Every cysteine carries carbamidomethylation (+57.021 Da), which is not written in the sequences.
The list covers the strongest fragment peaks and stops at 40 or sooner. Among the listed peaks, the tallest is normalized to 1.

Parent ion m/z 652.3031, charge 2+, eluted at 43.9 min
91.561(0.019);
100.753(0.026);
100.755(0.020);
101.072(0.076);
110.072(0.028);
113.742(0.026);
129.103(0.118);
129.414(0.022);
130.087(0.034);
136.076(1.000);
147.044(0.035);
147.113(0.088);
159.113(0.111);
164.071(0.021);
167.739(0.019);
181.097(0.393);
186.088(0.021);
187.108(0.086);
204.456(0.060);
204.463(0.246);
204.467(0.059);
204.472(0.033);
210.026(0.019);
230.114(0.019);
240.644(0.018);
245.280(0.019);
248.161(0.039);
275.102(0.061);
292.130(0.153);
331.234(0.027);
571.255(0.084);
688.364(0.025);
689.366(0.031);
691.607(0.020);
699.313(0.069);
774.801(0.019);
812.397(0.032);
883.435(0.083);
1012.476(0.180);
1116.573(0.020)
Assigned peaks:
147.113	y1 +K
248.161	y2 +T
571.255	y4 +CY
699.313	y5 +Q
812.397	y6 +I
883.435	y7 +A
1012.476	y8 +E
292.130	b2 +YQ
129.103	y1-18
130.087	y1-17
275.102	b2-17
101.072	imm. Q
136.076	imm. Y
Hits: {"YQEAIQCYTK": "99%"}
Modified residues: only the fixed ones
Molecular formula: C57H86N14O19S
Theoretical neutral mass: 1302.5914 Da
Precursor mass error: +0.2 ppm
Matched intensity: 58%
Backbone bonds with an ion: 7 of 9
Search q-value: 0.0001
Observed mass: 1302.592 Da

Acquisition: Cleaved with trypsin. Mass spectrometer used: Q Exactive.